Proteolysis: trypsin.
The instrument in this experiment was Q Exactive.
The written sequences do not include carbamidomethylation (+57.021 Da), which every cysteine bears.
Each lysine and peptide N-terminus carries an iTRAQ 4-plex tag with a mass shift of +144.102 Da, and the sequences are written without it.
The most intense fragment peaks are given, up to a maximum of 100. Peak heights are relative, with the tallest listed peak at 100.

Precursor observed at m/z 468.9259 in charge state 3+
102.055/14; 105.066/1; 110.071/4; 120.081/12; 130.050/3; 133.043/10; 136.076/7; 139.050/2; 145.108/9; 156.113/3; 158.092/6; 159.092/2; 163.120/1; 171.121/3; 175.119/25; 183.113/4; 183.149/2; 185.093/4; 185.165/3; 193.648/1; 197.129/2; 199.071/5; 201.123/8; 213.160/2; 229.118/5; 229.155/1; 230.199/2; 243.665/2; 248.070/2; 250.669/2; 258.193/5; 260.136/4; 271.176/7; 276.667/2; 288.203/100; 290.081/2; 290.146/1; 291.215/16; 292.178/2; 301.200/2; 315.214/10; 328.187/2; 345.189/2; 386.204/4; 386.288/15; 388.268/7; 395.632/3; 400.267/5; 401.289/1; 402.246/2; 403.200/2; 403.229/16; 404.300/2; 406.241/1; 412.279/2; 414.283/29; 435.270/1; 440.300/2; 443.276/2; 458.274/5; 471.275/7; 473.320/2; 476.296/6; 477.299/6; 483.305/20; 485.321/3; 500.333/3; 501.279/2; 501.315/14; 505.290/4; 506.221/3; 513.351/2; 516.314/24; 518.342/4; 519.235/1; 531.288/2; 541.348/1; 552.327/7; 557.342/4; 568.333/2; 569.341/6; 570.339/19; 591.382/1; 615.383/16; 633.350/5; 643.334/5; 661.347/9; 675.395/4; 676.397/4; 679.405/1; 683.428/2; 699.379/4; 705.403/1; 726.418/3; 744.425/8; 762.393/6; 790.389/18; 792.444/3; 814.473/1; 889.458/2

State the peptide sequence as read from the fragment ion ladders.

The 3+ precursor at m/z 468.9259 corresponds to a neutral mass of 1403.756 Da.

The y ions, taken from the C-terminus, build up from water plus a proton (19.018):
y1 175.119: +156.101 = R
y2 288.203: +113.084 = L/I
y3 403.229: +115.026 = D
y4 516.314: +113.085 = L/I
y5 615.383: +99.069 = V
y6 744.425: +129.042 = E
End of the y ladder to MH+: 660.34 = an unread stretch

The b series goes from the N-terminus, and its starting value is a proton (1.007):
b1 258.193: +257.186 = L/I with the terminal +144.10
b2 315.214: +57.021 = G
b3 414.283: +99.069 = V
b4 501.315: +87.032 = S
b5 661.347: +160.032 = C(+57.02)
b6 790.389: +129.042 = E
b7 889.458: +99.069 = V

The match is the peptide LGVSCEVIDLR. Its calculated mass is 1403.756 Da. Caveat: nothing in these steps tells L from I.

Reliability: secure
Peaks accounted for:
| m/z | ion |
|---|---|
| 102.06 | imm E |
| 133.04 | imm C(cam) |
| 145.11 | whole tag |
| 158.09 | y1-NH3 |
| 175.12 | y1 |
| 185.17 | int(VI-CO) |
| 201.12 | int(EV-CO) |
| 213.16 | int(VI) |
| 229.12 | int(EV) |
| 230.20 | a1 |
| 248.07 | int(SC) |
| 258.19 | b1 |
| 271.18 | y2-NH3 |
| 288.20 | y2 |
| 290.08 | int(CE) |
| 315.21 | b2 |
| 328.19 | int(VID) |
| 386.20 | y3-NH3 |
| 386.29 | a3 |
| 403.23 | y3 |
| 414.28 | b3 |
| 473.32 | a4 |
| 483.31 | b4-H2O |
| 501.32 | b4 |
| 516.31 | y4 |
| 615.38 | y5 |
| 633.35 | a5 |
| 643.33 | b5-H2O |
| 661.35 | b5 |
| 726.42 | y6-H2O |
| 744.43 | y6 |
| 762.39 | a6 |
| 790.39 | b6 |
| 889.46 | b7 |